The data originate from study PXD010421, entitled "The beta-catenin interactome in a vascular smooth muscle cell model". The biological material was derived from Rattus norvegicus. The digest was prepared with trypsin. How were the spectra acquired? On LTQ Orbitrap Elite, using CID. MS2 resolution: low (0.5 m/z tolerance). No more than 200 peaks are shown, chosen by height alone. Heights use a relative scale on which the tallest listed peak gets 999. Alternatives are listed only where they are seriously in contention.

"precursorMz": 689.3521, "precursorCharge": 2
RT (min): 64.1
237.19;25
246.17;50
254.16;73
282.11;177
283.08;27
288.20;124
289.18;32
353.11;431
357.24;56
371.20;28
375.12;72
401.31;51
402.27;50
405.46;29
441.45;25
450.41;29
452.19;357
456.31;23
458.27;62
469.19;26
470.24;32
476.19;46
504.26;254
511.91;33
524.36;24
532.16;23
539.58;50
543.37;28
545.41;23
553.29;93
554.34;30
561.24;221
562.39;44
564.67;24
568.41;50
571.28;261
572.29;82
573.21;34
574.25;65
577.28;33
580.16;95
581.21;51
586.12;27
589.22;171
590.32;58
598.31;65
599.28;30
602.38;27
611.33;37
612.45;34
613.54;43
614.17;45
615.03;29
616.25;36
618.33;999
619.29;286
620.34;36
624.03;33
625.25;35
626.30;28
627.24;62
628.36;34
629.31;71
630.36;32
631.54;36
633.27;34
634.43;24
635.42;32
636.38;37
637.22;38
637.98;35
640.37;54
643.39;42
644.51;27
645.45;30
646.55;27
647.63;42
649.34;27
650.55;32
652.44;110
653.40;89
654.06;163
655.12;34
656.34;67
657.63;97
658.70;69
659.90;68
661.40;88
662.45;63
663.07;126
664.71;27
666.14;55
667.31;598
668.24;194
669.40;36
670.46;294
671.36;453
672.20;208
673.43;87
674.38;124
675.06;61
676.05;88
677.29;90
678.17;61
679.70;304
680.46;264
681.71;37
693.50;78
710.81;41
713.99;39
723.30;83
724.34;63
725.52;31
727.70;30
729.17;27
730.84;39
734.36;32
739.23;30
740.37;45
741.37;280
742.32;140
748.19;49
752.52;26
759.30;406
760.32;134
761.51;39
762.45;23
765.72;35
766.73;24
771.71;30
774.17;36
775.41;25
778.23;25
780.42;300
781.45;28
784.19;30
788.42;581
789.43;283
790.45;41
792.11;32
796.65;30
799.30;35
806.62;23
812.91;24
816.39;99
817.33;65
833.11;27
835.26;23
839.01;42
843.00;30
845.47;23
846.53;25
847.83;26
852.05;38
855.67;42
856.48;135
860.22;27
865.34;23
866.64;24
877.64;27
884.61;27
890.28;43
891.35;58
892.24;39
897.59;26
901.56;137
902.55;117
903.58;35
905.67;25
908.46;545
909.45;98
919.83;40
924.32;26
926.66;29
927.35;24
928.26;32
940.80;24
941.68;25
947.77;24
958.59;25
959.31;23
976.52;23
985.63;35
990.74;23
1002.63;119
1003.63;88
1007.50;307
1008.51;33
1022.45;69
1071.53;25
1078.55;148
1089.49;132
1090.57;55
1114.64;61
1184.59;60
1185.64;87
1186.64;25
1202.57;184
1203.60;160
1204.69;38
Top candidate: E[Carbamidomethyl]LAVQIYEEAR
Estimated probability: 55%
Next best: [Carbamidomethyl]-ELAVQIYEEAR, probability 5%
These differ only in where the modification sits.
Fragment matches under the best match: 246.17: y2, 375.12: y3, 504.26: y4, 667.31: y5, 780.42: y6, 908.46: y7, 1007.50: y8, 1078.55: y9, 371.20: b3, 470.24: b4, 598.31: b5, 649.34: y5-H2O, 282.11: b2-H2O, 353.11: b3-H2O, 452.19: b4-H2O, 856.48: b7-H2O, 1185.64: b10-H2O, 599.28: b5+i, 668.24: y5+i, 781.45: y6+i, 909.45: y7+i, 1008.51: y8+i